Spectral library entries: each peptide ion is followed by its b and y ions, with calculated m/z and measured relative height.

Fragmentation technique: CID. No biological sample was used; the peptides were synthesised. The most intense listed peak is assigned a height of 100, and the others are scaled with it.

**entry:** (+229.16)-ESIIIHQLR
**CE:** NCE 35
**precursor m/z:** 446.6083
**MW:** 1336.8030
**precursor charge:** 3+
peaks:
553.320 <100> [y4]  672.413 <78> [b4]
559.329 <70> [b3]  416.262 <59> [y3]
277.164 <52> [y4 2+]  666.405 <39> [y5]
333.706 <33> [y5 2+]  785.497 <32> [b5]
525.811 <24> [b7 2+]  461.782 <19> [b6 2+]
390.248 <15> [y6 2+]  582.353 <15> [b8 2+]
288.203 <14> [y2]  175.119 <11> [y1]
359.213 <6> [b1]  490.306 <5> [y8 2+]
779.489 <4> [y6]

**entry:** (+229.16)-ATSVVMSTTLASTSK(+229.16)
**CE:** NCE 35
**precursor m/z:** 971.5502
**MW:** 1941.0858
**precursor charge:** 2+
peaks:
687.424 <100> [b5]  1255.677 <95> [y10]
1124.636 <82> [y9]  1354.745 <73> [y11]
588.355 <71> [b4]  722.425 <68> [y5]
651.387 <60> [y4]  818.464 <60> [b6]
489.287 <48> [b3]  1291.713 <42> [b11]
1037.604 <39> [y8]  936.556 <37> [y7]
835.509 <36> [y6]  905.496 <33> [b7]
376.276 <25> [y1]  463.308 <21> [y2]
564.355 <20> [y3]  1107.592 <19> [b9]
1641.893 <19> [y14]  402.255 <16> [b2]
1453.813 <16> [y12]  1540.845 <15> [y13]
1220.676 <13> [b10]  1006.544 <12> [b8]
301.207 <11> [b1]  1378.745 <10> [b12]
1566.825 <7> [b14]  677.876 <2> [y11 2+]
821.450 <1> [y14 2+]  1479.793 <1> [b13]

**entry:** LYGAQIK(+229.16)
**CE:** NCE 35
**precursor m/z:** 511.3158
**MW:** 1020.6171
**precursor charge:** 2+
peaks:
376.276 <100> [y1]  489.360 <78> [y2]
745.477 <51> [y5]  617.418 <41> [y3]
646.356 <37> [b6]  405.213 <19> [b4]
533.272 <19> [b5]  454.774 <18> [y6 2+]
277.155 <17> [b2]  334.176 <12> [b3]
688.456 <12> [y4]  373.242 <7> [y5 2+]
344.731 <2> [y4 2+]

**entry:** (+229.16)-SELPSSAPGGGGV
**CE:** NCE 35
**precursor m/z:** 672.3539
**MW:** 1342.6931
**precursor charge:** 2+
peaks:
443.225 <100> [y6]  901.483 <99> [b7]
559.329 <23> [b3]  785.379 <16> [y10]
830.446 <9> [b6]  514.262 <8> [y7]
743.414 <4> [b5]  601.294 <3> [y8]
446.245 <2> [b2]  656.382 <2> [b4]
289.151 <1> [y4]  898.463 <1> [y11]
1112.578 <1> [b10]

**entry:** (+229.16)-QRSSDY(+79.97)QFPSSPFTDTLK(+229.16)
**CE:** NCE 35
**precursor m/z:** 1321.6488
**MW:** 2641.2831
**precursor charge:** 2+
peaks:
803.421 <100> [b5]  590.407 <57> [y3]
1050.603 <53> [y7]  1174.509 <38> [b7]
1839.877 <37> [y13]  1137.635 <28> [y8]
1224.667 <26> [y9]  1046.451 <20> [b6]
1134.015 <20> [b17 2+]  1468.788 <17> [y11]
806.482 <15> [y5]  705.434 <14> [y4]
376.276 <13> [y1]  977.956 <12> [y14 2+]
1064.988 <11> [y16 2+]  1077.473 <11> [b16 2+]
1143.038 <11> [y17 2+]  1505.662 <10> [b10]
1954.904 <10> [y14]  514.330 <9> [b2]
953.551 <9> [y6]  1592.694 <7> [b11]
1836.816 <7> [b13]  688.394 <6> [b4]
845.377 <6> [b12 2+]  969.435 <6> [b14 2+]
1026.949 <6> [b15 2+]  489.360 <5> [y2]
798.927 <5> [y12 2+]  918.911 <5> [b13 2+]
1418.630 <5> [b9]  1689.747 <5> [b12]
734.898 <4> [y11 2+]  753.335 <4> [b10 2+]
920.442 <4> [y13 2+]  1596.847 <4> [y12]
601.362 <3> [b3]  1937.863 <3> [b14]
661.364 <2> [y10 2+]  796.851 <2> [b11 2+]
1021.471 <2> [y15 2+]  1321.720 <2> [y10]

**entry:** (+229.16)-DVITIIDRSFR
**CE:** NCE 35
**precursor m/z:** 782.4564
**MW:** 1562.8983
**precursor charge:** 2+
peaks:
610.362 <100> [y10 2+]  999.592 <98> [b7]
565.320 <68> [y4]  409.219 <25> [y3]
695.401 <25> [b10 2+]  345.197 <19> [b1]
557.350 <15> [b3]  1389.794 <12> [b10]
444.266 <11> [b2]  658.397 <11> [b4]
884.565 <9> [b6]  771.481 <7> [b5]
1219.716 <7> [y10]  578.350 <6> [b8 2+]
1007.563 <4> [y8]  1155.693 <4> [b8]
621.866 <3> [b9 2+]  322.187 <2> [y2]
560.827 <2> [y9 2+]  680.347 <2> [y5]
793.432 <2> [y6]  906.516 <2> [y7]
1120.647 <2> [y9]  504.285 <1> [y8 2+]
1242.725 <1> [b9]

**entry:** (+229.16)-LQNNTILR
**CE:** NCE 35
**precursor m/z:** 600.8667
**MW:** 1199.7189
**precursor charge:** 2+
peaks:
913.530 <100> [b6]  1026.615 <82> [b7]
858.479 <77> [y7]  800.446 <66> [b5]
343.254 <43> [b1]  471.313 <41> [b2]
730.421 <30> [y6]  699.399 <24> [b4]
585.356 <22> [b3]  175.119 <16> [y1]
401.287 <14> [y3]  502.335 <11> [y4]
616.378 <11> [y5]  288.203 <8> [y2]
429.743 <3> [y7 2+]  365.714 <1> [y6 2+]

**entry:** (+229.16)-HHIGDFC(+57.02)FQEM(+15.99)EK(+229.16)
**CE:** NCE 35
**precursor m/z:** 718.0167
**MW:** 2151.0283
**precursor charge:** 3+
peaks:
686.327 <100> [b9 2+]  750.848 <70> [b10 2+]
781.396 <43> [y4]  548.763 <39> [b7 2+]
505.318 <34> [y2]  824.881 <32> [y11 2+]
652.354 <30> [y3]  622.298 <28> [b8 2+]
888.887 <28> [b12 2+]  376.276 <25> [y1]
395.214 <23> [b5 2+]  504.288 <21> [b2]
789.421 <19> [b5]  909.455 <18> [y5]
617.372 <16> [b3]  608.781 <12> [y7 2+]
1056.523 <12> [y6]  893.411 <11> [y12 2+]
455.231 <10> [y5 2+]  936.489 <10> [b6]
1243.588 <10> [b8]  468.748 <9> [b6 2+]
682.315 <9> [y8 2+]  367.229 <8> [b1]
1096.520 <7> [b7]  528.765 <6> [y6 2+]
674.394 <4> [b4]  768.339 <4> [y10 2+]
309.190 <3> [b3 2+]  1216.554 <3> [y7]
1363.622 <3> [y8]  1371.647 <3> [b9]
337.700 <2> [b4 2+]  253.163 <1> [y2 2+]
326.681 <1> [y3 2+]  1500.689 <1> [b10]

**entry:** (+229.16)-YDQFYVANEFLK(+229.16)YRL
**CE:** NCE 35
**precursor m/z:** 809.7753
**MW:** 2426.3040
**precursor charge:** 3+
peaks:
960.533 <100> [y13 2+]  508.260 <67> [b2]
783.387 <64> [b4]  946.451 <49> [b5]
534.842 <46> [y6 2+]  636.319 <33> [b3]
1045.519 <31> [b6]  1070.561 <28> [b13 2+]
989.030 <26> [b12 2+]  599.363 <23> [y7 2+]
896.503 <23> [y12 2+]  656.385 <18> [y8 2+]
921.608 <18> [y5]  1068.677 <18> [y6]
1116.556 <18> [b7]  1018.046 <15> [y14 2+]
1382.799 <15> [y9]  393.234 <13> [b1]
691.903 <10> [y9 2+]  741.438 <10> [y10 2+]
1311.762 <10> [y8]  1359.642 <10> [b9]
451.266 <8> [y3]  822.969 <8> [y11 2+]
1197.719 <8> [y7]  404.766 <5> [y4 2+]
461.308 <5> [y5 2+]  1230.599 <5> [b8]
1481.868 <5> [y10]  1644.931 <3> [y11]

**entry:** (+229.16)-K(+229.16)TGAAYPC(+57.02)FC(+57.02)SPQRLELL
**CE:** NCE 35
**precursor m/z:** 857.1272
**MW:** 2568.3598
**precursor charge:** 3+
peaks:
1050.635 <100> [b6]  525.821 <84> [b6 2+]
1163.098 <70> [b16 2+]  444.289 <59> [b5 2+]
1519.740 <59> [y12]  760.373 <54> [y12 2+]
408.771 <41> [b4 2+]  807.912 <38> [b10 2+]
868.525 <35> [y7]  887.571 <35> [b5]
955.557 <32> [y8]  1115.588 <30> [y9]
727.897 <24> [b9 2+]  1262.656 <22> [y10]
654.363 <19> [b8 2+]  1098.577 <19> [b15 2+]
816.534 <16> [b4]  373.252 <14> [b3 2+]
1042.035 <14> [b14 2+]  1219.640 <14> [b17 2+]
574.347 <8> [b7 2+]  587.428 <8> [b1]
643.414 <8> [y5]  841.905 <8> [y13 2+]
1422.687 <8> [y11]  711.847 <5> [y11 2+]
745.497 <5> [b3]  771.472 <5> [y6]
374.229 <3> [y3]  631.832 <3> [y10 2+]
688.476 <3> [b2]  963.984 <3> [b13 2+]
1147.688 <3> [b7]  1682.803 <3> [y13]

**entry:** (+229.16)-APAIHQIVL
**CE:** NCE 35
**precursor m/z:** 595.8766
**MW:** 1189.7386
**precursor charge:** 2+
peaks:
530.329 <100> [b8 2+]  480.795 <91> [b7 2+]
424.253 <61> [b6 2+]  360.224 <8> [b5 2+]
719.440 <8> [b5]  472.313 <3> [y4]
609.372 <2> [y5]  469.297 <1> [b3]
847.499 <1> [b6]

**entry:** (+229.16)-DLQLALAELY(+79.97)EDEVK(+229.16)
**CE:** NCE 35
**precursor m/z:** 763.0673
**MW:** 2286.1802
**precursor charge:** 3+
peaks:
376.276 <100> [y1]  719.414 <37> [y4]
699.424 <32> [b4]  475.344 <27> [y2]
954.582 <27> [b7]  883.545 <23> [b6]
1083.625 <21> [b8]  602.789 <16> [y7 2+]
1091.486 <15> [y6]  667.310 <14> [y8 2+]
848.456 <14> [y5]  1196.709 <14> [b9]
604.387 <13> [y3]  586.340 <12> [b3]
770.461 <12> [b5]  702.828 <8> [y9 2+]
1439.739 <7> [b10]  851.431 <5> [y12 2+]
458.281 <3> [b2]  345.197 <2> [b1]
360.210 <2> [y4 2+]  546.247 <2> [y6 2+]
915.460 <2> [y13 2+]  1204.570 <2> [y7]

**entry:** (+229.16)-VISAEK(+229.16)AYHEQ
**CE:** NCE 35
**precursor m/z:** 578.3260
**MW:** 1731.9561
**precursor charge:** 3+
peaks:
529.355 <100> [b3]  660.900 <69> [b8 2+]
729.434 <52> [b5]  543.850 <20> [b6 2+]
793.951 <11> [b10 2+]  413.178 <7> [y3]
647.278 <7> [y5]  502.772 <4> [y6 2+]
329.239 <2> [b1]  567.293 <2> [y7 2+]
702.870 <2> [y10 2+]  276.119 <1> [y2]
442.323 <1> [b2]

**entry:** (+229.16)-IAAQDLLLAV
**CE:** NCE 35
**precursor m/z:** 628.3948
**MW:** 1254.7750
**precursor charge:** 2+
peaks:
954.582 <100> [b7]  302.207 <20> [y3]
841.498 <20> [b6]  1067.666 <20> [b8]